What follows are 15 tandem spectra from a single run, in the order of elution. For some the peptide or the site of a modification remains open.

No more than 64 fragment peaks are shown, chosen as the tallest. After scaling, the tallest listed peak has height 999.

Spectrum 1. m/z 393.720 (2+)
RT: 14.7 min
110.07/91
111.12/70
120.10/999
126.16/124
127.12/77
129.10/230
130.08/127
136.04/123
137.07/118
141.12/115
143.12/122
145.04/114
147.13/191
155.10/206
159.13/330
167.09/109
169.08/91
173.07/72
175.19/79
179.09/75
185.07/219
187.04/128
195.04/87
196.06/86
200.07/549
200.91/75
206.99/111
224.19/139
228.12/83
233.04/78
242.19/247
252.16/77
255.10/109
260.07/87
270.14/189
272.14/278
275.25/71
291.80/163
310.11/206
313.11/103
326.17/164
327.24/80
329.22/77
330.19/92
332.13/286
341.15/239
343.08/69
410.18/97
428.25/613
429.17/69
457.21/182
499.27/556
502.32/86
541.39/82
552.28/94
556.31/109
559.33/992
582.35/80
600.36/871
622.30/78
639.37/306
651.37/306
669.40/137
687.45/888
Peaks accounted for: y1 +R[Label:13C(6)15N(4)] = 185.07; y2 +G = 242.19; y4 +SV = 428.25; y5 +A = 499.27; y6 +T = 600.36; y7 +S = 687.45; b2 +VS = 187.04; y1-H2O = 167.09; y2-H2O = 224.19; y6-H2O = 582.35; y7-H2O = 669.40; b2-H2O = 169.08; b3-H2O = 270.14; a2 = 159.13; a3 = 260.07; y3 or b4-H2O = 341.15; y4 13C = 429.17
Rank 1: VSTASVGR[Label:13C(6)15N(4)]
Conf.: 99%
Order not shown by the fragments: S5-V6

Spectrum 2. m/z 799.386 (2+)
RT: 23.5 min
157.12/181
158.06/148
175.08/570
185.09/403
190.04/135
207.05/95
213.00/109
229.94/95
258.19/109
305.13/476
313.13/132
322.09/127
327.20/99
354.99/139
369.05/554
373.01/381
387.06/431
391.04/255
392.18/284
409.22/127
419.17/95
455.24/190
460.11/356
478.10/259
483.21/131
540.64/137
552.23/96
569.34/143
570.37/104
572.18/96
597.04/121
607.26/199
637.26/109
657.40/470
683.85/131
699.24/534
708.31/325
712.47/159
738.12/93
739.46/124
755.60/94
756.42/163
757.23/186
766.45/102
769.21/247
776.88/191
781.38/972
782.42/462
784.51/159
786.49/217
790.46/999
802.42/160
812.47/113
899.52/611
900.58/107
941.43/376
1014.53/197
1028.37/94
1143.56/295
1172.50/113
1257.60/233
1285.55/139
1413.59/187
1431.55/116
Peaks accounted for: y1 +R[Label:13C(6)15N(4)] = 185.09; y2 +Q = 313.13; y4 +GL = 483.21; y5 +S = 570.37; y6 +S = 657.40; y7 +E = 786.49; y8 +L = 899.52; y9 +D = 1014.53; y10 +E = 1143.56; y12 2+ +GR[Label:13C(6)15N(4)] = 683.85; y13 2+ +G = 712.47; b2 +SS = 175.08; b5 +GGR[Label:13C(6)15N(4)] = 455.24; b7 +ED = 699.24; b8 +L = 812.47; b9 +E = 941.43; b10 +S = 1028.37; b12 +SG = 1172.50; b13 +L = 1285.55; b14 +Q = 1413.59; y3-NH3 = 409.22; y5-H2O = 552.23; b2-H2O = 157.12; a13 = 1257.60; prec-H2O 2+ = 790.46; y8 13C = 900.58
Rank 1: SSGGR[Label:13C(6)15N(4)]EDLESSGLQR[Label:13C(6)15N(4)]
Conf.: 99%
Order not shown by the fragments: G4-R5

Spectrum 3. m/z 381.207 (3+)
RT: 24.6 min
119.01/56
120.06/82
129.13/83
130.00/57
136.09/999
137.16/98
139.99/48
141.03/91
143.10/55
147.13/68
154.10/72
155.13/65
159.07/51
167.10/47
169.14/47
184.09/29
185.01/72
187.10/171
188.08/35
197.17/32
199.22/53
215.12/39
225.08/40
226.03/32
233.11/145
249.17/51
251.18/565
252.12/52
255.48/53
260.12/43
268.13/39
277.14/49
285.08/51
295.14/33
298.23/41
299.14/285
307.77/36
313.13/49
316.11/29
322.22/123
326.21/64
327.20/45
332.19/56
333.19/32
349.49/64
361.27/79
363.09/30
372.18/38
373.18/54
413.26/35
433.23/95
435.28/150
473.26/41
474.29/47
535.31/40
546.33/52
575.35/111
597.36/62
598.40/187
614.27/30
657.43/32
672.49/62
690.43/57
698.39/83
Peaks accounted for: y3 +FAK[Label:13C(6)15N(2)] = 373.18; y3 2+ = 187.10; y5 +SH = 597.36; y5 2+ = 299.14; y6 +T = 698.39; Imm-F = 120.06
Rank 1: QTTITSHFAK[Label:13C(6)15N(2)]
Conf.: 80%

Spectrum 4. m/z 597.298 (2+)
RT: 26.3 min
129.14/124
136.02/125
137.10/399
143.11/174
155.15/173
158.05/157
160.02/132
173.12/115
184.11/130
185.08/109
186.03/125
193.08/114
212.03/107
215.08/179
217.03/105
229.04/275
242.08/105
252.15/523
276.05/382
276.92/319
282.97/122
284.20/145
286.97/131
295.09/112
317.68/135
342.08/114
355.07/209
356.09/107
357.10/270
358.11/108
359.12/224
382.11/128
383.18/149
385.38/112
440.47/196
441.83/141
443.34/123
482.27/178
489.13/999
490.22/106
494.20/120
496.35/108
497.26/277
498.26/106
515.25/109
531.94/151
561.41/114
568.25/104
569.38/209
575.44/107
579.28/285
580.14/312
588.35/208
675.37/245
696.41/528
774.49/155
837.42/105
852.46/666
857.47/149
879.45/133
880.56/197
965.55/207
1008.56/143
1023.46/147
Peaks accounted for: y2 +TR = 276.05; y5 +YQE = 696.41; y7 +GV = 852.46; y8 +L = 965.55; b2 +[Carbamidomethyl]-GN = 229.04; b3 +L = 342.08; y4-H2O = 515.25; b2-NH3 = 212.03; b4-NH3 = 382.11; prec-H2O 2+ = 588.35; Imm-Y = 136.02
Rank 1: [Carbamidomethyl]-GNLGVYQETR
Conf.: 35%

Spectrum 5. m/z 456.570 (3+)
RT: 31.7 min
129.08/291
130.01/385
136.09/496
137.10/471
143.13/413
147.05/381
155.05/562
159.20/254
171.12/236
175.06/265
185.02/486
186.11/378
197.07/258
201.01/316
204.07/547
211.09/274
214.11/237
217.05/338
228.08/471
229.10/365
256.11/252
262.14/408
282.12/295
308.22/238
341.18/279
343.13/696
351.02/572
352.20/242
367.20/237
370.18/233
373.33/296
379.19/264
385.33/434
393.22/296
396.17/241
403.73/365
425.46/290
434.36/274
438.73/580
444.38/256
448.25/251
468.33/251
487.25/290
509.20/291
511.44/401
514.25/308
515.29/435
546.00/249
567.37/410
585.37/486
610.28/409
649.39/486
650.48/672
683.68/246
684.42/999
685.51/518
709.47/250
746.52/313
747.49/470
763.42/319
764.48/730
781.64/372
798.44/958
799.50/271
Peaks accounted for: y1 +R[Label:13C(6)15N(4)] = 185.02; y2 +P = 282.12; y4 +TQ = 511.44; y4 2+ = 256.11; y5 +V = 610.28; y6 +V = 709.47; b2 +AA = 143.13; b5 +EC[Carbamidomethyl]N = 546.00; y3-NH3 = 393.22
Rank 1: AAEC[Carbamidomethyl]NIVVTQPR[Label:13C(6)15N(4)]
Conf.: 75%

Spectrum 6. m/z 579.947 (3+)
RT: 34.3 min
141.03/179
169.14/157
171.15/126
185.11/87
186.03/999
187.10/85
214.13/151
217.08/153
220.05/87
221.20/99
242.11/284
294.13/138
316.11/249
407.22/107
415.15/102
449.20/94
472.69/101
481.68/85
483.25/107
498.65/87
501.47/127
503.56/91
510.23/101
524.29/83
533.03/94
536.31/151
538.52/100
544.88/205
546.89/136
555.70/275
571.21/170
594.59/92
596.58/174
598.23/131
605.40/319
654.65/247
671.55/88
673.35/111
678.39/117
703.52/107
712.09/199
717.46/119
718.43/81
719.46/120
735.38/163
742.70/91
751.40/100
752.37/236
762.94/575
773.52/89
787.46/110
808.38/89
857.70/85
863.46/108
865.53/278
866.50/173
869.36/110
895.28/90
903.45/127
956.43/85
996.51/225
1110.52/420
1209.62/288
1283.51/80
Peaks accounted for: y2 +SK[Label:13C(6)15N(2)] = 242.11; y5 +AGI = 483.25; y6 +D = 598.23; y7 +H = 735.38; y8 +C[Carbamidomethyl] = 895.28; y9 +T = 996.51; y9 2+ = 498.65; y10 +N = 1110.52; y10 2+ = 555.70; y11 +V = 1209.62; y11 2+ = 605.40; y14 2+ +TDV = 762.94; b2 +NV = 214.13; y10-H2O 2+ = 546.89; y13-H2O 2+ = 703.52; a2 = 186.03
Rank 1: NVTDVVNTC[Carbamidomethyl]HDAGISK[Label:13C(6)15N(2)]
Conf.: 99%
Order not shown by the fragments: N1-V2, T3-V5, A12-I14, S15-K16

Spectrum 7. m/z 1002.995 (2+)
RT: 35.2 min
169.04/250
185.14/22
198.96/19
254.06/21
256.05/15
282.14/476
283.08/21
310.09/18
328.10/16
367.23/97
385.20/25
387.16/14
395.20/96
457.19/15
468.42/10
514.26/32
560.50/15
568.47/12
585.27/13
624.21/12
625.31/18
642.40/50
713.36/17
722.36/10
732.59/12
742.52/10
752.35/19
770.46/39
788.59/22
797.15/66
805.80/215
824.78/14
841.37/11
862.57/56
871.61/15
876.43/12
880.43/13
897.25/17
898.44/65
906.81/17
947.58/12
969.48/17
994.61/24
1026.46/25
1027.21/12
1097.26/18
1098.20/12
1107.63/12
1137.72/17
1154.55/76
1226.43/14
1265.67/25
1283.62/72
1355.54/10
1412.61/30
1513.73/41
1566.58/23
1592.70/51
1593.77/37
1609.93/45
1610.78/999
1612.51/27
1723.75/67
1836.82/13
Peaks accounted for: no ion series assigned
Rank 1: none found

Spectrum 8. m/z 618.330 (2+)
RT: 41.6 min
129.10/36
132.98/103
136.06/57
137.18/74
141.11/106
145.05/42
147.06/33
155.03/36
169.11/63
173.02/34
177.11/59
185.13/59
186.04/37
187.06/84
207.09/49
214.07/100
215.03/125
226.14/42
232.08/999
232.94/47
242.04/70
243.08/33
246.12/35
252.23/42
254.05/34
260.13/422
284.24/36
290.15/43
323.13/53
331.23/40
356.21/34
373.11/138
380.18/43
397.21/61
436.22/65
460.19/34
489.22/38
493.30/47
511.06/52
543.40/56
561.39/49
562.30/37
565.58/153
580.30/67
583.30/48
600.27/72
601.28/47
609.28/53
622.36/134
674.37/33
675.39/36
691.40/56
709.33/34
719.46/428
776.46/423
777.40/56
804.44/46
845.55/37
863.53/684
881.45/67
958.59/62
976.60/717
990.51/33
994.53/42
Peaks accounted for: y2 +EK[Label:13C(6)15N(2)] = 284.24; y3 +L = 397.21; y5 +PQ = 622.36; y6 +P = 719.46; y7 +G = 776.46; y8 +S = 863.53; y9 +L = 976.60; b2 +C[Carbamidomethyl]V = 260.13; b3 +L = 373.11; b4 +S = 460.19; y1-H2O = 137.18; y8-H2O = 845.55; y9-H2O = 958.59; b2-H2O = 242.04; a1 = 132.98; a2 = 232.08; y7 13C = 777.40
Rank 1: C[Carbamidomethyl]VLSGPPQLEK[Label:13C(6)15N(2)]
Conf.: 99%
Order not shown by the fragments: C1-V2, P7-Q8, E10-K11

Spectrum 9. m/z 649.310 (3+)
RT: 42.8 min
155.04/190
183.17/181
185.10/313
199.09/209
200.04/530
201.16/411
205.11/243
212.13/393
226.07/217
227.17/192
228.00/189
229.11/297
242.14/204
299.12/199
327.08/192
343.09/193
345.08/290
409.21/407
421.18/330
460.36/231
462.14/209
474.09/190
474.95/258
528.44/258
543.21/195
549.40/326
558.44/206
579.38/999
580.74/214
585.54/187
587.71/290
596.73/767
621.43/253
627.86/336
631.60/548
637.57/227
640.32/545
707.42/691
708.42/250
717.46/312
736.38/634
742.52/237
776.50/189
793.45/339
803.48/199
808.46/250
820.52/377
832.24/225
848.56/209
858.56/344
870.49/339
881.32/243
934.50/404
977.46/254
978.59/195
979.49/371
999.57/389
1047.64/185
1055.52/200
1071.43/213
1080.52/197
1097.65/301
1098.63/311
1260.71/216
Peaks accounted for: y1 +R[Label:13C(6)15N(4)] = 185.10; y3 +SH = 409.21; y5 +GI = 579.38; y6 +Q = 707.42; y7 +L = 820.52; y8 +N = 934.50; y9 +Y = 1097.65; y9 2+ = 549.40; y10 +Y = 1260.71; y10 3+ = 421.18; y12 2+ +PN = 736.38; y13 2+ +N = 793.45; b15 2+ = 881.32; y7-NH3 = 803.48; y14-H2O 2+ = 848.56; b3-H2O = 343.09; a2 or y3 2+ = 205.11; y6 13C = 708.42
Rank 1: MTQNPNYYNLQGISHR[Label:13C(6)15N(4)]
Conf.: 99%
Order not shown by the fragments: M1-Q3, P5-N6, G12-I13, S14-H15

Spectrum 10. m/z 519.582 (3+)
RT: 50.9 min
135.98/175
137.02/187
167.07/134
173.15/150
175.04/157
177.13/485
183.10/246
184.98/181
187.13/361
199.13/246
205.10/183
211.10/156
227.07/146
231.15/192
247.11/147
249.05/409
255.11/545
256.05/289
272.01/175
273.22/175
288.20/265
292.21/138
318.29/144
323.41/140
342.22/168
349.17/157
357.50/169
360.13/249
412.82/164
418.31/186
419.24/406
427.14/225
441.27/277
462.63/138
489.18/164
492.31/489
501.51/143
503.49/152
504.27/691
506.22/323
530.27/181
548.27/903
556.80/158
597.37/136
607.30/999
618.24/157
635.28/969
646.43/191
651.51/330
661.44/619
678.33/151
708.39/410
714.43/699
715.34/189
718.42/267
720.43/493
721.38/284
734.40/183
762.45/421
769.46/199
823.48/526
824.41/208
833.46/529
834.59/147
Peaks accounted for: y1 +R = 175.04; y2 +L = 288.20; y4 +SE = 504.27; y5 +F = 651.51; y6 +G = 708.39; y7 +D = 823.48; b2 +H[Carbamidomethyl]P = 292.21; b4 +DV = 506.22; b5 2+ +E = 318.29; b6 +V = 734.40; a1 = 167.07; b5 or b11 2+ = 635.28; y7 13C = 824.41
Rank 1: H[Carbamidomethyl]PDVEVDGFSELR
Conf.: 50%
Runners-up: [Carbamidomethyl]-HPDVEVDGFSELR (confidence 20%)
The peaks do not settle the modification site.

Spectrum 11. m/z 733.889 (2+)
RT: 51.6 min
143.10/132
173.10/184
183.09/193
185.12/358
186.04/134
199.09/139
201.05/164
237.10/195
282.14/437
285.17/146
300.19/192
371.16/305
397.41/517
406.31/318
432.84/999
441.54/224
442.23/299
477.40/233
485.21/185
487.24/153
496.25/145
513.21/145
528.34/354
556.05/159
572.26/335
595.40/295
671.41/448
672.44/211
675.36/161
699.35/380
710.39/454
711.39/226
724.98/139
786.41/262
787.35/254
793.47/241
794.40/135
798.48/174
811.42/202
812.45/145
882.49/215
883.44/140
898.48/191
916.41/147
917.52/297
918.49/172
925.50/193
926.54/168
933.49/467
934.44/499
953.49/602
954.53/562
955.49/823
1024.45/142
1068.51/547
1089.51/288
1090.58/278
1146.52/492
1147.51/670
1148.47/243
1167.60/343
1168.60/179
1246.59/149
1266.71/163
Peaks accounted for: y5 = 513.21; y6 +W = 699.35; y8 +AQ = 898.48; y9 +G = 955.49; y10 +L = 1068.51; y11 +V = 1167.60; y12 +V = 1266.71; b2 +VT = 201.05; b3 +V = 300.19; y5-NH3 = 496.25; b2-H2O = 183.09; b3-H2O = 282.14; a2 = 173.10; prec-H2O 2+ = 724.98; y11 13C = 1168.60
Rank 1: VTVVLGAQWGDEGK[Label:13C(6)15N(2)]
Conf.: 99%
Order not shown by the fragments: V1-T2, A7-Q8, G10-K14

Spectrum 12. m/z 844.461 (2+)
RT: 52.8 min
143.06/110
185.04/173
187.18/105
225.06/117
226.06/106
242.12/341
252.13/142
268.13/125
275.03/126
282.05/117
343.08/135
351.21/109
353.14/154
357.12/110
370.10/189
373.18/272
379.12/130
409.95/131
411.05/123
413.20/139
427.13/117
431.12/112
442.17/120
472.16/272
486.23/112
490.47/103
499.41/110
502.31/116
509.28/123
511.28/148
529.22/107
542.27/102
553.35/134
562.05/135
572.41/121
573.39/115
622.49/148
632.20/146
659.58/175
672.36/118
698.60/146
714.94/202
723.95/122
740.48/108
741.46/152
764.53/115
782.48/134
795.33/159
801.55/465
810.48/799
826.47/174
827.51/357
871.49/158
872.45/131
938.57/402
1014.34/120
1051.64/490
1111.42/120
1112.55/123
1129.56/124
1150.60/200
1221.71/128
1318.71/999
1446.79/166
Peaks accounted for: y1 +R[Label:13C(6)15N(4)] = 185.04; y2 +P = 282.05; y3 +C[Carbamidomethyl] = 442.17; y4 +S = 529.22; y7 +PLA = 810.48; y8 +Q = 938.57; y9 +L = 1051.64; y10 +V = 1150.60; y11 +A = 1221.71; y12 +P = 1318.71; y13 +Q = 1446.79; y13 2+ = 723.95; b2 +LQ = 242.12; b3 +Q = 370.10; y4-H2O = 511.28; b2-NH3 = 225.06; b3-NH3 = 353.14
Rank 1: LQQPAVLQPLASC[Carbamidomethyl]PR[Label:13C(6)15N(4)]
Conf.: 99%
Order not shown by the fragments: L1-Q2, P9-A11

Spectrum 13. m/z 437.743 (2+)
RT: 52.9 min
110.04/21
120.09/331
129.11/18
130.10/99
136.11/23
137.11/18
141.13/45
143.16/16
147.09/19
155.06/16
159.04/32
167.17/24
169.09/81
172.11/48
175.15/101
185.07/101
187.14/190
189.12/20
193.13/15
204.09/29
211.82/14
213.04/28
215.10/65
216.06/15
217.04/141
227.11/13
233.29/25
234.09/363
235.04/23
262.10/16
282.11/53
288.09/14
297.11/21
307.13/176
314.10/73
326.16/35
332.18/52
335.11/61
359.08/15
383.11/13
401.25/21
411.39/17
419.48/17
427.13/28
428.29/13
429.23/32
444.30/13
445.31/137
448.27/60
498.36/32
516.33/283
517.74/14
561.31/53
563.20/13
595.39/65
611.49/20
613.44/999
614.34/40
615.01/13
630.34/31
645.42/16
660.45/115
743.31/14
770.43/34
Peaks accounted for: y1 +R[Label:13C(6)15N(4)] = 185.07; y2 +F = 332.18; y3 +I = 445.31; y4 +A = 516.33; y5 +P = 613.44; y5 2+ = 307.13; y1-H2O = 167.17; y2-H2O = 314.10; y4-H2O = 498.36; y5-H2O = 595.39; a2 = 234.09; Imm-F = 120.09; y5 13C = 614.34
Rank 1: NFPAIFR[Label:13C(6)15N(4)]
Conf.: 99%
Order not shown by the fragments: N1-F2

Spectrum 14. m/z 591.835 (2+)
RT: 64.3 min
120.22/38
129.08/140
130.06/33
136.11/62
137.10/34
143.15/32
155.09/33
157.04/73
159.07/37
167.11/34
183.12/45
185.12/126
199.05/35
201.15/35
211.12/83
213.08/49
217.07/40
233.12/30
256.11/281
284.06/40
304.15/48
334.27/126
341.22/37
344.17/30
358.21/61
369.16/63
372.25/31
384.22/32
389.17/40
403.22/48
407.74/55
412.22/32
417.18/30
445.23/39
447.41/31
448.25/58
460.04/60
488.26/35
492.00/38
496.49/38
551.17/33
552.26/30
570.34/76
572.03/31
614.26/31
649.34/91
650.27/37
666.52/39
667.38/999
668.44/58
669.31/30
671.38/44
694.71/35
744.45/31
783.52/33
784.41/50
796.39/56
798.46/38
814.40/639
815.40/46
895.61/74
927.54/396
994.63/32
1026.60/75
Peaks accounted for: y1 +R[Label:13C(6)15N(4)] = 185.12; y3 +QA = 384.22; y4 +W = 570.34; y5 +P = 667.38; y5 2+ = 334.27; y6 +F = 814.40; y6 2+ = 407.74; y7 +L = 927.54; y8 +V = 1026.60; b2 +GV = 157.04; b4 +VL = 369.16; y1-H2O = 167.11; y5-H2O = 649.34; y6-H2O = 796.39; a2 = 129.08; a4 = 341.22; y2 or b3 = 256.11; Imm-F = 120.22; Imm-W = 159.07; y5 13C = 668.44; y6 13C = 815.40
Rank 1: GVVLFPWQAR[Label:13C(6)15N(4)]
Conf.: 99%
Order not shown by the fragments: G1-V2, Q8-A9

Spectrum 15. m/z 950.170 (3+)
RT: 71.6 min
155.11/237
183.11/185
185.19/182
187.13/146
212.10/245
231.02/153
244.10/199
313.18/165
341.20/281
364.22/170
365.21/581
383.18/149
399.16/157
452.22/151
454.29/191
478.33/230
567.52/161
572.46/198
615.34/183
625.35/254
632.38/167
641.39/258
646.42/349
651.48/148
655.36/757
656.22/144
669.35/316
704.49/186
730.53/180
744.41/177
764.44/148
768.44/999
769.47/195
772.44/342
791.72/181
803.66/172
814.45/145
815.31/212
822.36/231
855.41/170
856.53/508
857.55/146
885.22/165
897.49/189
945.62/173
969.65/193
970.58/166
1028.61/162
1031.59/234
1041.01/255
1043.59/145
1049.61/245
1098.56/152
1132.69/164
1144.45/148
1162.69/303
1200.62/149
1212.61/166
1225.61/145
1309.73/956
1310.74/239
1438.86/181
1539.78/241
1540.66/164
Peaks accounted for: y1 +K[Label:13C(6)15N(2)] = 155.11; y3 +PI = 365.21; y4 +L = 478.33; y5 +Y = 641.39; y6 +Q = 769.47; y7 +S = 856.53; y8 +I = 969.65; y9 +E = 1098.56; y10 +N = 1212.61; y12 +EP = 1438.86; b6 = 669.35; b7 +V = 768.44; b10 +PPS = 1049.61; b11 +L = 1162.69; b12 2+ +F = 655.36; b4-H2O = 383.18; b12-H2O 2+ = 646.42; b2-H2O or y3 2+ = 183.11; b19-H2O 2+ or b10-H2O = 1031.59; y18 2+ or b19 2+ = 1041.01; y11 or b12 = 1309.73; y13 or b14 = 1539.78; y7 13C = 857.55
Rank 1: ISSLMHVPPSLFTEPNEISQYLPIK[Label:13C(6)15N(2)]
Conf.: 99%
Order not shown by the fragments: I1-H6, P8-S10, E14-P15, P23-I24

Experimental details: Sample organism: Homo sapiens. Recorded for this sample: strain: HEK293 Flp-In T-REx; material: whole cell lysate; medium: SILAC DMEM high glucose with 10% dialyzed FBS; time: 72 h after siRNA transfection; silac mix: TRABD siRNA versus non-targeting siRNA. Proteolysis: trypsin. Spectra were recorded on Orbitrap Ascend using HCD fragmentation. Expect fragment mass errors of up to 0.5 m/z.